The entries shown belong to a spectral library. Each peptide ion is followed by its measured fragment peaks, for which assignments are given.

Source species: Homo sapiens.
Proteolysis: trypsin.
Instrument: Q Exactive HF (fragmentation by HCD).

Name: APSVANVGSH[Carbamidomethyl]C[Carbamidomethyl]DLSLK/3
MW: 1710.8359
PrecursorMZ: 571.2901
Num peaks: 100
120.082 20
127.088 9
129.103 31 y1-H2O
130.086 14 y1-NH3
136.076 23
141.103 20 a2
143.119 17
147.114 24 y1
155.083 6
157.099 7
157.135 6
159.114 7
167.085 6
169.098 16 b2
169.132 5
171.078 5
173.093 13
173.130 19
175.120 25
185.093 12
185.129 5
186.089 6
186.125 23
187.109 7
187.145 72
197.131 5
200.142 6
201.088 5
201.124 18
214.121 9
215.142 21
228.137 6 a3
260.197 6 y2
272.167 9
286.176 9
288.206 8
298.176 8
316.189 6
327.204 7
359.209 20
392.733 5
447.239 15
460.313 4 y4
465.234 55 y7 2+
522.755 6
537.269 8 y9 2+
547.610 8 y15 3+
548.283 6
553.303 5
554.290 5
558.264 14
558.775 6
562.302 6
586.781 4 y10 2+
596.302 5
614.808 21
628.344 10
639.814 7
643.816 8 y11 2+
644.307 13
650.329 60
650.823 13
659.324 9
672.326 5
679.337 16 y12 2+
679.829 11
696.353 11
699.861 23
700.349 11
728.379 11
728.871 10 y13 2+
729.372 11 y13 2+ isotope
735.376 8 y6
741.379 4
749.394 5
750.387 100
750.873 40
755.395 6
763.416 5
772.382 13 y14 2+
784.457 17
785.435 10
791.419 5
792.412 7
815.477 10
855.472 5
857.404 6
864.452 7
912.465 5
928.502 8
929.486 8
930.467 5
985.486 5
986.509 5
1016.481 5 y8
1027.485 5
1053.546 5
1073.516 13 y9
1074.504 7
1098.466 6
Probability correct: 90%